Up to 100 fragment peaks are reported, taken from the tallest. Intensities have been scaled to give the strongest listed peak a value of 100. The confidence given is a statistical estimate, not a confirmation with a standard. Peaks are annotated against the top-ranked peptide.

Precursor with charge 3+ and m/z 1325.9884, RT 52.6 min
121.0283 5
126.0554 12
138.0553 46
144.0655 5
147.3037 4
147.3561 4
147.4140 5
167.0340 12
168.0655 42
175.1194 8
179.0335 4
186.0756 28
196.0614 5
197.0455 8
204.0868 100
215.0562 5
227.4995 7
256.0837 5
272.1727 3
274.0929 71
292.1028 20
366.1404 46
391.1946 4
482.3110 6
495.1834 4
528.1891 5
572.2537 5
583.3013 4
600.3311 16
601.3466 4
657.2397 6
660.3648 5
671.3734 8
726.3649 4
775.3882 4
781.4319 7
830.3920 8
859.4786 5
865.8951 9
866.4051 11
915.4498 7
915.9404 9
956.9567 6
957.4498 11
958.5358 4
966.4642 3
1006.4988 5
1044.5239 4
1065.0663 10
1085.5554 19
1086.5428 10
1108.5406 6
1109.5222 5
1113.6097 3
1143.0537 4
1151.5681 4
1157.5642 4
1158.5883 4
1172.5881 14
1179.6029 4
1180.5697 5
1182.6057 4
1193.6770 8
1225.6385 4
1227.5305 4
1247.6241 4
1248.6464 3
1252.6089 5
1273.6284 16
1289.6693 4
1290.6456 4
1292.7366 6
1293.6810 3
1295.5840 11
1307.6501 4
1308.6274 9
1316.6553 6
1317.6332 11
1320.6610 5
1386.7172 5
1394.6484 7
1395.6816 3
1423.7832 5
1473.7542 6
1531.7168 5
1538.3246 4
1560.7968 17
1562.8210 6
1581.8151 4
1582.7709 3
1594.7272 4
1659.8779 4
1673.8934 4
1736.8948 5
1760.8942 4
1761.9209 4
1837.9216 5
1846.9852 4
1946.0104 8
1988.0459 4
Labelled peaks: [(175.12, "y1 +R"), (391.19, "y3 +SE"), (660.36, "y6 +GVL"), (1085.56, "y10"), (1172.59, "y11 +S"), (1273.63, "y12 +T"), (1386.72, "y13 +L"), (1473.75, "y14 +S"), (1560.80, "y15 +S"), (1673.89, "y16 +L"), (1760.89, "y17 +S"), (1946.01, "y19 +GQ"), (1158.59, "y23++"), (572.25, "b5"), (1109.52, "b10"), (1180.57, "b11 +A"), (1295.58, "b12 +D"), (1394.65, "b13 +V"), (1531.72, "b14 +H"), (830.39, "b15++ +Q"), (865.90, "b16++ +A"), (915.45, "b17++ +V"), (1151.57, "b22++"), (956.96, "b18-H2O++"), (957.45, "b18-NH3++"), (1006.50, "b19-H2O++"), (1143.05, "b22-NH3++")]
Ranking:
- ALEEEIESHAADVHQAVTVGQSLSSLTSPAEQGVLSER via the M+1 peak	0.40
- ALEEEIESHAADVHQ(deam)AVTVGQSLSSLTSPAEQGVLSER	0.25
- ALEEEIESHAADVHQAVTVGQ(deam)SLSSLTSPAEQGVLSER	0.10
Precursor neutral mass: 3974.943 Da (M+1 peak)

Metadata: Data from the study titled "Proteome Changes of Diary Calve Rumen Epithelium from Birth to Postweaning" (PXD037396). Sampled organism(s): Bos taurus. Recorded for this sample: strain: Holstein; material: rumen epithelium. Digestion protease: trypsin. Note that the data were acquired on Q Exactive HF with HCD fragmentation.